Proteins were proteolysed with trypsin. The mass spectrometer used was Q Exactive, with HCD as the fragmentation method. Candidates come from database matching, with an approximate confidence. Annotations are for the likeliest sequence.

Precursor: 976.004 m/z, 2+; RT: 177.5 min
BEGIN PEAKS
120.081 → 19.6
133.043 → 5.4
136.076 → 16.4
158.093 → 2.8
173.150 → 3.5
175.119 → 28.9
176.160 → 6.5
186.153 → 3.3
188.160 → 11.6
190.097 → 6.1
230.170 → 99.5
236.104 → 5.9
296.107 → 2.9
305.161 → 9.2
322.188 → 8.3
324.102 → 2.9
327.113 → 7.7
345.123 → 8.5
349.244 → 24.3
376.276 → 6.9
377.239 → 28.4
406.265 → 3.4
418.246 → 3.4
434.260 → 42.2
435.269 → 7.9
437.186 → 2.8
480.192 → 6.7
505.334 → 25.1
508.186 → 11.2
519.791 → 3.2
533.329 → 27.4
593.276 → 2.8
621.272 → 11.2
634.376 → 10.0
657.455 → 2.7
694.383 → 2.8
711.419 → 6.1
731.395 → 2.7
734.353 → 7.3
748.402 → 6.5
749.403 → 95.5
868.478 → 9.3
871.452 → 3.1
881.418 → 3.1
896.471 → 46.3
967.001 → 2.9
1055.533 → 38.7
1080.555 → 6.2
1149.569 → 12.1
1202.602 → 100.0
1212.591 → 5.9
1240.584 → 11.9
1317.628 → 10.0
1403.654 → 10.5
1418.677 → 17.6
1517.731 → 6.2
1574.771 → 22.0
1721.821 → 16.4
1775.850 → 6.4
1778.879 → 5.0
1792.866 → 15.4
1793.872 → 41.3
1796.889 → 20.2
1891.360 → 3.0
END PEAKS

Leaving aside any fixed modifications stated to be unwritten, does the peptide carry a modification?
Yes. Modification list: a TMT 6/10/11-plex tag on the N-terminus and carbamidomethylation on C9.

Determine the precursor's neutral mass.
Mass (neutral) 1949.993 Da, computed as (m/z − 1.00728) × 2.

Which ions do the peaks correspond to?
y9 = 1202.602, whole tag = 230.170, b5 = 749.403, b6 = 896.471, b2 = 434.260, y8 = 1055.533, y1 = 175.119, b1 = 377.239, b3 = 533.329, a3 = 505.334, a1 = 349.244, y13 = 1574.771, immonium F = 120.081, y11 = 1418.677, immonium Y = 136.076, b9 = 1240.584, internal-PSC(+57.02)YL = 621.272, internal-PSC(+57.02)Y = 508.186, b10 = 1403.654, y10 = 1317.628, b4 = 634.376, a6 = 868.478, y2-NH3 = 305.161, internal-PSC(+57.02) = 345.123, y2 = 322.188, y3 = 435.269, internal-PSC(+57.02)-H2O = 327.113, internal-PSC(+57.02)YLL = 734.353, b8 = 1080.555, y5 = 711.419, a9 = 1212.591, immonium C(cam) = 133.043, y3-NH3 = 418.246, a2 = 406.265, y6 = 871.452, parent-H2O²⁺ = 967.001, internal-C(+57.02)Y = 324.102, internal-C(+57.02)Y-CO = 296.107, y1-NH3 = 158.093, internal-C(+57.02)YL = 437.186, b5-H2O = 731.395

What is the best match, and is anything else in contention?
(+229.16)-FGVTDFPSC(+57.02)YLLFR 0.99

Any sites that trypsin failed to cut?
Missed sites: 0.

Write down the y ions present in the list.
y1, y2, y3, y5, y6, y8, y9, y10, y11 and y13.

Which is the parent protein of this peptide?
Sulfhydryl oxidase 1 (QSOX1, O00391), residues 229 to 242.

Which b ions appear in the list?
b1, b2, b3, b4, b5, b6, b8, b9 and b10.